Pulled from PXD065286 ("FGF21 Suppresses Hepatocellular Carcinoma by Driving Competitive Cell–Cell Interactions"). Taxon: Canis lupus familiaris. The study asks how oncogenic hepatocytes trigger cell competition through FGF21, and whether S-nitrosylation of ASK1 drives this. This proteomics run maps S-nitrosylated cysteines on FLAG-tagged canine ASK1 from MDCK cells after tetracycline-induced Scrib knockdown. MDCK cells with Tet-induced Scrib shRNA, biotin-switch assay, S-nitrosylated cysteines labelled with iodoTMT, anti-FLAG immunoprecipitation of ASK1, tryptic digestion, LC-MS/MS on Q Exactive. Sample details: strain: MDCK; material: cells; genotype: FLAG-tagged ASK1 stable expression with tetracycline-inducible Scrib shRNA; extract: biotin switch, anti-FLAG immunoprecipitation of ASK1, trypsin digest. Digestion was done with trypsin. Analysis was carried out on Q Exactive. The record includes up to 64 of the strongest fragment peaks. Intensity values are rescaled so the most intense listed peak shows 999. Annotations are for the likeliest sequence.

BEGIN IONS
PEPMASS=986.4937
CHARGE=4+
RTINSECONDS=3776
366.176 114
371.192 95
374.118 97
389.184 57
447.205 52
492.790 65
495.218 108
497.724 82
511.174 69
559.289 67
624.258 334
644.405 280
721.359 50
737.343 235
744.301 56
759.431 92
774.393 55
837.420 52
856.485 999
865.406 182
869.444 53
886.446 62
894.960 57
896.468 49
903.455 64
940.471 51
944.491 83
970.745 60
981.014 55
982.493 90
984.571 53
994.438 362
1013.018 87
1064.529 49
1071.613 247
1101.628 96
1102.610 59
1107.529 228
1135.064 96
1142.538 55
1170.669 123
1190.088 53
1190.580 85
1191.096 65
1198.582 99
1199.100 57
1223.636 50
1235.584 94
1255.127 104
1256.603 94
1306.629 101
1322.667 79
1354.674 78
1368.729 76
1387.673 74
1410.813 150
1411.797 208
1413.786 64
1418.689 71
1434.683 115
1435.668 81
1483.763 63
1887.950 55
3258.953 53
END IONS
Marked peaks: y6 at 644.405, y7 +D at 759.431, y8 +P at 856.485, y9 +K at 984.571, y9^2+ at 492.790, y10 +S at 1071.613, y11 +V at 1170.669, y16^2+ at 894.960, y17 +V at 1887.950, y17^2+ at 944.491, y18^2+ +H at 1013.018, y22^2+ at 1255.127, y24^2+ +AQ at 1354.674, y24^3+ at 903.455, y25^2+ +Q at 1418.689, b3 +LHD at 366.176, b4 +E at 495.218, b5 +E at 624.258, b6 +I at 737.343, b7 +Q at 865.406, b8 +E at 994.438, b8^2+ at 497.724, b9 +L at 1107.529, b10 +Q at 1235.584, b11 +A at 1306.629, b12 +Q at 1434.683, b13^2+ +I at 774.393, b20^2+ at 1198.582, y14-CH4SO at 1483.763, y16-NH3^2+ at 886.446, y18-CH4SO^2+ at 981.014, b20-NH3^2+ at 1190.088, EIQ internal at 371.192, DEE internal at 374.118, HDEE internal at 511.174, b20-NH3^2+ isotope at 1190.580
Peptide candidates:
* LHDEEIQELQAQIQDQHVQIDM[+15.9949]DVSKPDLTAALR (high, 99%)
Calculated monoisotopic mass: 3941.9429 Da | Explained intensity: 72% | Backbone bonds with an ion: 21 of 33 | Precursor neutral mass: 3941.946 Da